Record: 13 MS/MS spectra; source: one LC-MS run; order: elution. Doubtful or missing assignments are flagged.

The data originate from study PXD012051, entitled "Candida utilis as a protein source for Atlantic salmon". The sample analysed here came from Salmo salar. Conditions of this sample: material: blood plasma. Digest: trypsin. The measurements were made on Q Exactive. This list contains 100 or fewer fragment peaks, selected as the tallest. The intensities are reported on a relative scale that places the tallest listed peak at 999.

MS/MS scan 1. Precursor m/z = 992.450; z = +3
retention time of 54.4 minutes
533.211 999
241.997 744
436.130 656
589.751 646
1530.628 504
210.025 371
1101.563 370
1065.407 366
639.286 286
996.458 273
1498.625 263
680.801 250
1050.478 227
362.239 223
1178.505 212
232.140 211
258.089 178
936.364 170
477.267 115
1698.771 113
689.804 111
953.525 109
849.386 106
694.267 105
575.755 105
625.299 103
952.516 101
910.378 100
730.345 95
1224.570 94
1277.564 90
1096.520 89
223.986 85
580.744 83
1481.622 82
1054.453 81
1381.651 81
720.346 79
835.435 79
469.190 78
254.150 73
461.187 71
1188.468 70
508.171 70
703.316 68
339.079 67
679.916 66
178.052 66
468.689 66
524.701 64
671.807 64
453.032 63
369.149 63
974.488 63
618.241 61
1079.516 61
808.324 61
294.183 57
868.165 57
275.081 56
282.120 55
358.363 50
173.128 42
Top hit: GSHSHGMGGQEIVTVNC(+57.02)EVFENEN(+0.98)SKK (probable)
Modified residues: carbamidomethylation on C17 and deamidation on N24
Cleavages seen: 16 of 26
Species: Salmo salar
Observed mass: 2974.328 Da
Residues the ladder does not order: G1-H3, H5-M7, N16-C17, E18-V19, N22-E23, S25-K27
Ion assignments:
y3: 362.239
y4: 477.267
y6: 720.346
y7: 849.386
y8: 996.458
y10: 1224.570
y12: 1498.625
y14: 1698.771
b3: 282.120
b4: 369.149
b7: 694.267
b9: 808.324
b10: 936.364
b10^2: 468.689
b11: 1065.407
b11^2: 533.211
b12: 1178.505
b12^2: 589.751
b13: 1277.564
b13^2: 639.286
b14^2: 689.804
y6-17: 703.316
y12-17: 1481.622
b11-17^2: 524.701
b12-18^2: 580.744
b14-18^2: 680.801
b15-18^2: 730.345
internal-NC(+57.02): 275.081
b10^2 isotope: 469.190

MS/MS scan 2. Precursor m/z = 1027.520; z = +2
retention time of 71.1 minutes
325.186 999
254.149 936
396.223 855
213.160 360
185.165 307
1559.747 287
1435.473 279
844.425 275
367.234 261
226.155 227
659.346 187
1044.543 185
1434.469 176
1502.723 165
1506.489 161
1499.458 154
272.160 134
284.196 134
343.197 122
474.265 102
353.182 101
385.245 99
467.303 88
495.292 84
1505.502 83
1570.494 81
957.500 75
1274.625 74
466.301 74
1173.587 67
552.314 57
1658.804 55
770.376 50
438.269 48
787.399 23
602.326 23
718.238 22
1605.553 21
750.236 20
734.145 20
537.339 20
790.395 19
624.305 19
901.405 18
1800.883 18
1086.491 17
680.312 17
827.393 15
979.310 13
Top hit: (+26.02)-VQAAVGPMTESLGQGQGQAAK (probable)
Modified residues: an acetaldehyde adduct on the N-terminus
Cleavages seen: 14 of 20
Species: Salmo salar
Observed mass: 2053.025 Da
Residues the ladder does not order: V1-Q2, P7-M8, G17-K21
Ion assignments:
y5: 474.265
y6: 602.326
y7: 659.346
y8: 787.399
y9: 844.425
y10: 957.500
y11: 1044.543
y12: 1173.587
y13: 1274.625
y15: 1502.723
y16: 1559.747
y17: 1658.804
y19: 1800.883
b2: 254.149
b3: 325.186
b4: 396.223
b5: 495.292
b6: 552.314
y3-17: 272.160
y8-17: 770.376
y9-17: 827.393
a2: 226.155

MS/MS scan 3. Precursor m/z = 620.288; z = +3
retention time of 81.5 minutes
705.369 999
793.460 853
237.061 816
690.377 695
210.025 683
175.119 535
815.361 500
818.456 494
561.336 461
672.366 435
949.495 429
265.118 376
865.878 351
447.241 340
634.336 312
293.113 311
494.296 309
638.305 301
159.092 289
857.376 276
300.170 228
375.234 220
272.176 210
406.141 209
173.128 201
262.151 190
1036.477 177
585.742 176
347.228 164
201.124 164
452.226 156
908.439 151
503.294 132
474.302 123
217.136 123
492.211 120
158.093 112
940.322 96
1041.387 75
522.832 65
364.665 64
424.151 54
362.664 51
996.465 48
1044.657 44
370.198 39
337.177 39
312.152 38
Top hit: KTLVDEVC(+57.02)ADESVLSR, carrying a calcium ion in place of two protons (+37.947 Da) at an undetermined site (probable)
Observed mass: 1857.842 Da
Ion assignments:
y1: 175.119
y2: 262.151
y3: 375.234
y4: 474.302
y5: 561.336
y6: 690.377
y9: 1036.477
y14^2: 815.361
y15^2: 865.878
b6^2: 362.664
b8^2: 492.211
y1-17: 158.093
y6-18: 672.366
y6-17^2: 337.177
y15-17^2: 857.376

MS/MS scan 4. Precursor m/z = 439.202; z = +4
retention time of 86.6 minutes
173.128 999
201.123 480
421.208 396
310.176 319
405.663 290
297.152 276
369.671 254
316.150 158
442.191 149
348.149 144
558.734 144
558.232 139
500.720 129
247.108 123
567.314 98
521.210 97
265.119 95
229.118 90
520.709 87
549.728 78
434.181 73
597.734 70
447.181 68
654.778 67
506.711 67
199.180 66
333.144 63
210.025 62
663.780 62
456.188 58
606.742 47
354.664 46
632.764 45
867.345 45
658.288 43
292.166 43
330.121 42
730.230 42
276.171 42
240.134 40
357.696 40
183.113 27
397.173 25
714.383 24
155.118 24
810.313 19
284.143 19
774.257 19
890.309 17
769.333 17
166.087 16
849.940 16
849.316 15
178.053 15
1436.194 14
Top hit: SIDLLDDTEFKEYK with a calcium ion in place of two protons (+37.947 Da) (unlocalised) (probable)
Species: Salmo salar
Observed mass: 1752.779 Da
Ion assignments:
y2: 310.176
y4: 567.314
y5: 714.383
y5^2: 357.696
y9^2: 606.742
b2: 201.123
b3: 316.150
b7: 810.313
b11^2: 658.288
y2-18: 292.166
y3-18: 421.208
y9-18^2: 597.734
b2-18: 183.113
a2: 173.128
internal-ID: 229.118
internal-FK: 276.171

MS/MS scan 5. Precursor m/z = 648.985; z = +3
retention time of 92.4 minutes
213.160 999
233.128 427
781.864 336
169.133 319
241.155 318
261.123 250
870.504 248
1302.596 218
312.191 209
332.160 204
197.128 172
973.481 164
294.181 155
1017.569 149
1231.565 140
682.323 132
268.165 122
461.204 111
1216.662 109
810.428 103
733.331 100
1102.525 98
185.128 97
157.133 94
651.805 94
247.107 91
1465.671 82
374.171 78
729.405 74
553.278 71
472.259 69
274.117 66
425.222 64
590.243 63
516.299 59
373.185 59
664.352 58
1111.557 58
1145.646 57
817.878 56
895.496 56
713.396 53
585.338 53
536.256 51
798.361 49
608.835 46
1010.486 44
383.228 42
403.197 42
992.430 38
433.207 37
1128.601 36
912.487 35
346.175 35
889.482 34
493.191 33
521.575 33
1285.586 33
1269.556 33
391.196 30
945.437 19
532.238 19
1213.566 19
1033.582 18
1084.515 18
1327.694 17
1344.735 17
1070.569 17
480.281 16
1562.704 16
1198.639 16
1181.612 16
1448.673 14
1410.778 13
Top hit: (+26.02)-TLAAPYAEEYKEQMFK (probable)
Modified residues: an acetaldehyde adduct on the N-terminus
Cleavages seen: 13 of 15
Observed mass: 1943.933 Da
Residues the ladder does not order: T1-L2, F15-K16
Ion assignments:
y2: 294.181
y3: 425.222
y4: 553.278
y5: 682.323
y6: 810.428
y7: 973.481
y8: 1102.525
y9: 1231.565
y10: 1302.596
y10^2: 651.805
y11: 1465.671
y11^2: 733.331
y12: 1562.704
y12^2: 781.864
b2: 241.155
b3: 312.191
b4: 383.228
b5: 480.281
y4-17: 536.256
y8-18: 1084.515
y9-18: 1213.566
y10-17: 1285.586
b14-17^2: 817.878
a2: 213.160
internal-LA-28: 157.133
internal-LA: 185.128
internal-PY-28: 233.128
internal-PY: 261.123
internal-APY: 332.160
internal-AAPY: 403.197
internal-PYAE: 461.204
internal-YAEE: 493.191
internal-PYAEE: 590.243

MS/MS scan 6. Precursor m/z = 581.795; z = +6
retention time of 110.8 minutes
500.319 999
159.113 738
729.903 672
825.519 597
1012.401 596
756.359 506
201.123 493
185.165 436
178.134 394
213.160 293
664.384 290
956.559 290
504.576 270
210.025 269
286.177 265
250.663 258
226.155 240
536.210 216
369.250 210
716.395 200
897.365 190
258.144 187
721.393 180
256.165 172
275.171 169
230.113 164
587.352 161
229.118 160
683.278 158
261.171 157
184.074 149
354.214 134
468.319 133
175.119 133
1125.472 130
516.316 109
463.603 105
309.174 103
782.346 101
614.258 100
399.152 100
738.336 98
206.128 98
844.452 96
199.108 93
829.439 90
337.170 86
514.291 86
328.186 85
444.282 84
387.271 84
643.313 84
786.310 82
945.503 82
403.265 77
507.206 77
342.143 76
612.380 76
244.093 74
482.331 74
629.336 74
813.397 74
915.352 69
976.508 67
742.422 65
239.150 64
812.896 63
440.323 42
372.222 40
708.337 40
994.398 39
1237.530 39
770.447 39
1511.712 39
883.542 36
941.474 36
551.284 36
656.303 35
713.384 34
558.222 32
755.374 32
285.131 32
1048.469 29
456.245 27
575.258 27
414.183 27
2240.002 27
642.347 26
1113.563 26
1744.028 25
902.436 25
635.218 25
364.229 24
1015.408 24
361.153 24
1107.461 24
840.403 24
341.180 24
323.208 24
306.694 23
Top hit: SVVLDQANNFQAMTQLVIPEGDHFVDDPKQK picked at isotope +2 (probable)
Modified residues: none
Cleavages seen: 14 of 30
Observed mass: 3484.726 Da (M+2 peak)
Residues the ladder does not order: S1-V3, L4-D5, F10-V17, P19-E20, G21-D22, V25-D27, Q30-K31
Ion assignments:
y2: 275.171
y3: 403.265
y4: 500.319
y4^2: 250.663
y7: 829.439
y8: 976.508
y9: 1113.563
y11^2: 643.313
y13: 1511.712
y13^2: 756.359
y13^3: 504.576
y14^2: 812.896
b3: 286.177
b5: 514.291
b6: 642.347
b7: 713.384
b9: 941.474
y2-17: 258.144
a2: 159.113
internal-VLD: 328.186
internal-DPK: 341.180
internal-PKQ: 354.214
internal-MTQ: 361.153
internal-PEGD: 399.152
internal-VLDQ: 456.245
internal-PEGDH: 536.210
internal-PEGDHF: 683.278
y14^2 isotope: 813.397

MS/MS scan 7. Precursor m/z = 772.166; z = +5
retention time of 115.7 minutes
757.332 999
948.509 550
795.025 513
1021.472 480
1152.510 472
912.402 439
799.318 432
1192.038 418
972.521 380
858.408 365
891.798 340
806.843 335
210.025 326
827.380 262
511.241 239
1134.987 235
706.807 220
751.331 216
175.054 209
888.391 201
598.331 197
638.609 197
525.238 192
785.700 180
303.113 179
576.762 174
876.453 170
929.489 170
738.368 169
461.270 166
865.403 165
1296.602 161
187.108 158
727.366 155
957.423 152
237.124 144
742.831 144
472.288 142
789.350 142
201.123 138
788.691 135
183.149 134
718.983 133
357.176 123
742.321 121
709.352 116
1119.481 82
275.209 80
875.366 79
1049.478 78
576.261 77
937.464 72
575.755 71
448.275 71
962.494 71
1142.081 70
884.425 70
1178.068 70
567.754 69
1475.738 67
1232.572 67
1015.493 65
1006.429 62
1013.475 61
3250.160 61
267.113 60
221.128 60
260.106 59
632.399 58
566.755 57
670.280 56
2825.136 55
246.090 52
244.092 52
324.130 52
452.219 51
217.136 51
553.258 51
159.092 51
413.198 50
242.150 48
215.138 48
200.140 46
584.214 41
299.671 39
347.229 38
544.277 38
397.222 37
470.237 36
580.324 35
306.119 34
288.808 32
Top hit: C(+39.99)LRPC(+57.02)EIHTFDAEYHLQDLPLIMYMEHGEKK (favoured)
Observed mass: 3855.794 Da
Ion assignments:
y2: 275.209
y4: 461.270
y5: 598.331
y5^2: 299.671
y6: 727.366
y7: 858.408
y8: 1021.472
y8^2: 511.241
y9: 1152.510
y9^2: 576.762
y12: 1475.738
y12^2: 738.368
b3: 413.198
b5: 670.280
b6: 799.318
b7: 912.402
b8: 1049.478
b8^2: 525.238
b9^2: 575.755
b11^2: 706.807
b12^2: 742.321
b13^2: 806.843
b14^2: 888.391
b18^2: 1134.987
b21^2: 1296.602
y5-18: 580.324
y6-18: 709.352
y9-18^2: 567.754
b9-18^2: 566.755
internal-EHG-18: 306.119
internal-EHG: 324.130
internal-LQD: 357.176
b9^2 isotope: 576.261

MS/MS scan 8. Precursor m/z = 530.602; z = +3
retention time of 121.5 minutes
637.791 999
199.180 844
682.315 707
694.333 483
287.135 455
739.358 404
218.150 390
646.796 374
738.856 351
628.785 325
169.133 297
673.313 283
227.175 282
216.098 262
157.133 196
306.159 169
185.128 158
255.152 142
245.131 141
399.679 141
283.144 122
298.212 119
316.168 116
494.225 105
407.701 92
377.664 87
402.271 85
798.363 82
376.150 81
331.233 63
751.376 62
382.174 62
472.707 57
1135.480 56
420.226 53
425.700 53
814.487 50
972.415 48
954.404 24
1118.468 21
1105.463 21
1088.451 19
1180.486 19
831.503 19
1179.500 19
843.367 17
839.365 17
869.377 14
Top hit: LLALYETISQAMKA with a calcium ion in place of two protons (+37.947 Da); the site is not settled (uncertain)
Observed mass: 1588.784 Da
Ion assignments:
y2: 218.150
y4: 420.226
y10: 1179.500
y11^2: 646.796
y12^2: 682.315
y13^2: 738.856
b2: 227.175
b3: 298.212
y11-18^2: 637.791
y12-18^2: 673.313
a2: 199.180
internal-LA-28: 157.133
internal-LA: 185.128
internal-SQ: 216.098
internal-SQA: 287.135
y13^2 isotope: 739.358

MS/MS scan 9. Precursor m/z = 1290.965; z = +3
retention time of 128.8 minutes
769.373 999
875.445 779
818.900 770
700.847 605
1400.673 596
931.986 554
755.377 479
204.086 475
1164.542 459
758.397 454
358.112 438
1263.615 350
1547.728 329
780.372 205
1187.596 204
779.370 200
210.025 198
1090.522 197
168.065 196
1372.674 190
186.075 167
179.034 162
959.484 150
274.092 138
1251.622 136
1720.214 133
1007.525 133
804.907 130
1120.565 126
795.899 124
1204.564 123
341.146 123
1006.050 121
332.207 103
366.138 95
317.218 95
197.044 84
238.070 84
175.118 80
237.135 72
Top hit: LRNEMLFMEVHHVLIFFTDGAYNMGGSPENTVAK picked at isotope +3 (probable)
Modified residues: none
Cleavages seen: 12 of 33
Species: Salmo salar
Observed mass: 3869.873 Da (M+3 peak)
Residues the ladder does not order: L1-E9, F16-Y22, G25-S27, P28-T31, V32-K34
Ion assignments:
y3: 317.218
y7: 758.397
y10: 959.484
y11: 1090.522
y12: 1204.564
b9: 1164.542
b10: 1263.615
b11: 1400.673
b11^2: 700.847
b12^2: 769.373
b13^2: 818.900
b14^2: 875.445
b15^2: 931.986
y28-17^2: 1547.728
b18-18^2: 1120.565
a11: 1372.674
internal-VH: 237.135
internal-PEN: 341.146

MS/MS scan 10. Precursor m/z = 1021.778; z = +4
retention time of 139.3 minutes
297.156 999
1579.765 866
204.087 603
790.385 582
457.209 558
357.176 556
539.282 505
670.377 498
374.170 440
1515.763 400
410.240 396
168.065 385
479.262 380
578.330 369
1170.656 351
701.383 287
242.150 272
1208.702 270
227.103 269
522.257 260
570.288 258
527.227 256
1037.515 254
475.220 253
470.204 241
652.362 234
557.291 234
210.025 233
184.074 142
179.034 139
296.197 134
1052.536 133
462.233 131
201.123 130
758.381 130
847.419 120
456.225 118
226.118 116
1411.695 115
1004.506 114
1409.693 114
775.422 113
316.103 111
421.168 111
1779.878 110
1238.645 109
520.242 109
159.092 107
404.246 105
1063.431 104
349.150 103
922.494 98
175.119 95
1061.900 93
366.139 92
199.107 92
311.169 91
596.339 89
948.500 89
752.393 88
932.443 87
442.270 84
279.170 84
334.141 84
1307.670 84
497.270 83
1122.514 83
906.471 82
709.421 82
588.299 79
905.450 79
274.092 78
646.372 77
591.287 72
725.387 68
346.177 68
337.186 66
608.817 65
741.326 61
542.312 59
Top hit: LQDISIPAQISVPEFTILSSYTVPAM(+15.99)NIDFEEIKEK picked at isotope +2 (favoured); LQDISIPAQ(+0.98)ISVPEFTILSSYTVPAM(+15.99)NIDFEEIKEK picked at isotope +1 (outside chance)
Species: Salmo salar
Observed mass: 4083.083 Da (M+2 peak)
Ion assignments, taking the likeliest candidate:
y3: 404.246
y5: 646.372
y6: 775.422
y7: 922.494
y8: 1037.515
y13: 1579.765
y13^2: 790.385
y15: 1779.878
b2: 242.150
b3: 357.176
b5: 557.291
b6: 670.377
y7-17: 905.450
y13-64: 1515.763
b5-18: 539.282
b6-18: 652.362
internal-PAQ: 297.156
internal-PEF: 374.170
internal-IPAQ: 410.240
internal-PEFT: 475.220
internal-PAQIS: 497.270
internal-PEFTI: 588.299
internal-PAQISV: 596.339
internal-PEFTIL: 701.383

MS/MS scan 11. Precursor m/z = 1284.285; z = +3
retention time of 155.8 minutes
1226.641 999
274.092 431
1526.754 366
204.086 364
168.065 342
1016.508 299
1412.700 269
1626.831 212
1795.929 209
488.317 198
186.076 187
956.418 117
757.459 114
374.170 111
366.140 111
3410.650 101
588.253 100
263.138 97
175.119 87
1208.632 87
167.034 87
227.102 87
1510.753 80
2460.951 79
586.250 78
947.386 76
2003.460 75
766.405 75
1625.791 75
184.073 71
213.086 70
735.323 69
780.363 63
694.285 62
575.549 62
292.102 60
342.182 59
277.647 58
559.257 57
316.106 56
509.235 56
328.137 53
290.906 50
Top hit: YVYTATSGMPDFPEFM(+15.99)TVGLVNGEPISYYDSIIR picked at isotope +2 (favoured); YVYTATSGM(+15.99)PDFPEFMTVGLVNGEPISYYDSIIR picked at isotope +2 (outside chance)
Species: Salmo salar
Observed mass: 3849.833 Da (M+2 peak)
Ion assignments, taking the likeliest candidate:
y1: 175.119
y4: 488.317
y6: 766.405
y8: 1016.508
y10: 1226.641
y12: 1412.700
y13: 1526.754
y14: 1625.791
y16: 1795.929
b2: 263.138
y10-18: 1208.632
b4-18: 509.235
b9-18: 956.418
internal-PD: 213.086
internal-PE: 227.102
internal-FPE: 374.170
internal-PDFPE: 586.250

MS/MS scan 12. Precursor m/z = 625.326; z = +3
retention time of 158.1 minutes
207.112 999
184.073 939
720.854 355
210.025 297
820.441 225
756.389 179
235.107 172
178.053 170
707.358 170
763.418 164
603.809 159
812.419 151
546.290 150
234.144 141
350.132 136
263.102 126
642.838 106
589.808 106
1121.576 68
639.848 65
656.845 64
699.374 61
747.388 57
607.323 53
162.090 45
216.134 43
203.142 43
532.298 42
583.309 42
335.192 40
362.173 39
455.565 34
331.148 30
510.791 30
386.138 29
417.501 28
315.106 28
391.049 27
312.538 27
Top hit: SFDFVLPLLGLAEVTSK and a calcium ion in place of two protons (+37.947 Da), position not fixed by the fragments (uncertain)
Observed mass: 1872.956 Da
Ion assignments:
y2: 234.144
y3: 335.192
y11^2: 583.309
y12^2: 639.848
b2: 235.107
b3: 350.132
y2-18: 216.134
a2: 207.112
internal-DFV: 362.173

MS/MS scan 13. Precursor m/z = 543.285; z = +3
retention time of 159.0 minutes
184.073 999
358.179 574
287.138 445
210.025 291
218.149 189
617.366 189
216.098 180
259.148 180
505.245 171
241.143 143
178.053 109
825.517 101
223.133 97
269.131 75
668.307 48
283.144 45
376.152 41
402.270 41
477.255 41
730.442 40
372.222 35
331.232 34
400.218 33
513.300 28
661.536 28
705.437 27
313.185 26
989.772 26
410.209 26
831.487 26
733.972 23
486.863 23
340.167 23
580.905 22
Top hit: (+42.01)-LMAFYETISQAIKA (probable)
Modified residues: acetylation on the N-terminus
Cleavages seen: 10 of 13
Species: Salmo salar
Observed mass: 1626.833 Da
Residues the ladder does not order: L1-M2, S9-Q10, K13-A14
Ion assignments:
y2: 218.149
y3: 331.232
y4: 402.270
y6: 617.366
y7: 730.442
y8: 831.487
b2: 287.138
b3: 358.179
b4: 505.245
b5: 668.307
y5-17: 513.300
b2-18: 269.131
b3-18: 340.167
a2: 259.148
internal-SQ: 216.098
internal-QAI: 313.185
internal-ISQA: 400.218